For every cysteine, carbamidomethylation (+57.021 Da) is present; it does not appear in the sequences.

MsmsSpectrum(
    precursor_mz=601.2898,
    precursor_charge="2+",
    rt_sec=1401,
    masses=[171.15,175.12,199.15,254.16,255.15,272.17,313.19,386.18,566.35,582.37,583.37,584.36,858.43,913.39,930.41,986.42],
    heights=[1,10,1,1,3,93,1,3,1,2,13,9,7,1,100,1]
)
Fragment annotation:
175.12: y1
272.17: y2
199.15: b2
930.41: b8
254.16: y2-H2O
255.15: y2-NH3
986.42: y8-NH3
913.39: b8-NH3
171.15: a2
386.18: int DNR
Leading candidate: VVACDNRDPR (more likely than not, 75%); or other (less likely, 25%)
Precursor neutral mass: 1200.565 Da

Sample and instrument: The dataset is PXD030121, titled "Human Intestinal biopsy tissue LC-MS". Species sampled: Homo sapiens. Experimental condition: material: colon biopsy tissue; clinical group: severe ulcerative colitis; treatment: none (no infliximab history). Protease: trypsin. Note that the data were acquired on Orbitrap Exploris 480 with HCD fragmentation.